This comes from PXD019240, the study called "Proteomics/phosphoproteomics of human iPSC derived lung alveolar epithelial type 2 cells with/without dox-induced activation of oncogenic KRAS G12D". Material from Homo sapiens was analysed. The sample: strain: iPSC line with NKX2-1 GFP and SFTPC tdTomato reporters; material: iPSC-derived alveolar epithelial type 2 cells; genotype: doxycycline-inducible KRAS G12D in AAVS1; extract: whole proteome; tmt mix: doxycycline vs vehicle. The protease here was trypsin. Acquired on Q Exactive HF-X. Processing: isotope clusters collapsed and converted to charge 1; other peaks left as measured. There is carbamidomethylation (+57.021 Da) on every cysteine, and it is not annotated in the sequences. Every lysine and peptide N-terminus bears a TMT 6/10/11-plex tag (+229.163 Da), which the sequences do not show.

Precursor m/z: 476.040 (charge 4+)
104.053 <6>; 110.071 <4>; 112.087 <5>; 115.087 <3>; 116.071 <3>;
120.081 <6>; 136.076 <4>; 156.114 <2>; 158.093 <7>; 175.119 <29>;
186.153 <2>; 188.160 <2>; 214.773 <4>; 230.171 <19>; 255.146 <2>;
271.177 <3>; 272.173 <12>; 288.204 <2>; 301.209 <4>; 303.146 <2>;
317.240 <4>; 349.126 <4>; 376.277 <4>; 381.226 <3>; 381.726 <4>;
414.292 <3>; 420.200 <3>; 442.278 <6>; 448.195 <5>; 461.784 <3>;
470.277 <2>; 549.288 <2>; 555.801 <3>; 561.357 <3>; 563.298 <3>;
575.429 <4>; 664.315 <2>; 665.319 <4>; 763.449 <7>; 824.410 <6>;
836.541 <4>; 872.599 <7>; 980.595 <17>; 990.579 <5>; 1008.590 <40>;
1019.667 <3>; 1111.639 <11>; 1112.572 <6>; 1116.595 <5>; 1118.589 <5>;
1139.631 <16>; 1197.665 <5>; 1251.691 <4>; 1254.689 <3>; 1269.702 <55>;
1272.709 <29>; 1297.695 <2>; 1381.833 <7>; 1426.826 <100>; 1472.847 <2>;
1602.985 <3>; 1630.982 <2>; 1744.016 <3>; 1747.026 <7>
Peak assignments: 175.119 [y1]; 272.173 [y2]; 301.209 [b1]; 414.292 [b2]; 872.599 [b4]; 1019.667 [b5]; 158.093 [y1-NH3]; 255.146 [y2-NH3]; 112.087 [imm(R-NH3)]; 120.081 [imm(F)]; 230.171 [cleaved tag]
Proposed peptides: {"ALTKFPERVEPR": "90%"}
Modified residues: only the fixed ones
Formula: C81[13C]8H147N21[15N]2O22
Explained intensity: 18%
Order not shown by the fragments: T3-K4, P6-E10